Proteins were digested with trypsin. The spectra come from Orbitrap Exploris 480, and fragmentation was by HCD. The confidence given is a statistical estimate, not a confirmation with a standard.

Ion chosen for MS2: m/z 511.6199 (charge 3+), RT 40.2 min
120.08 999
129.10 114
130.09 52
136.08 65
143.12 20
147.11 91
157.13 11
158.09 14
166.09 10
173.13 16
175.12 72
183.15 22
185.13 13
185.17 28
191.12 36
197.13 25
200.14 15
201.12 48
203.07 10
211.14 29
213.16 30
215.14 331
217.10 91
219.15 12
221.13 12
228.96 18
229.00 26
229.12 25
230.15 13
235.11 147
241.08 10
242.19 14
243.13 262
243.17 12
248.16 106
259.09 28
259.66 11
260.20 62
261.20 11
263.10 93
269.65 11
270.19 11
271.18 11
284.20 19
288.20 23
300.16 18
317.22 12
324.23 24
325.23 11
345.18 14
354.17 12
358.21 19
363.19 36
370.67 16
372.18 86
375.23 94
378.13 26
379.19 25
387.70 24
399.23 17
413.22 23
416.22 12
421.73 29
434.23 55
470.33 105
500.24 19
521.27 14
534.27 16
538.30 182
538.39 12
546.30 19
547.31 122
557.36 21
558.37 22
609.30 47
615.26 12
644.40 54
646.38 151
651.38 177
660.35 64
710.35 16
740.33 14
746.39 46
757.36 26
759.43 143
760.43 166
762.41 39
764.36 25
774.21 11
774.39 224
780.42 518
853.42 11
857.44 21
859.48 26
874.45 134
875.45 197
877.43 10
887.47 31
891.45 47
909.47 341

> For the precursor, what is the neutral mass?
In daltons, 1531.838, from (m/z − 1.00728) × 3.

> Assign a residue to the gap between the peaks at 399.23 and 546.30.
That is a gap of 147.07, so it matches phenylalanine (F) (residue mass 147.07).

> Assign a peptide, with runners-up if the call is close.
LREFNNIVLADTK (prob. 0.99)

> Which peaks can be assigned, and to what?
120.08,Imm-F
774.39,b6
646.38,y6
547.31,y5
129.10,y1-H2O
248.16,y2
147.11,y1
660.35,b5
434.23,y4
130.09,y1-NH3
746.39,a6
363.19,y3
191.12,b3-H2O++
887.47,b7
757.36,b6-NH3
859.48,a7
379.19,b6-NH3++
387.70,b6++
546.30,b4
284.20,int. VLA
300.16,int. LAD
399.23,b3
345.18,y3-H2O
230.15,y2-H2O
416.22,y4-H2O
270.19,b2

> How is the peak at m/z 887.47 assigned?
Assignment for m/z 887.47: b7, i.e. the first 7 residues (LREFNNI), charge 1+.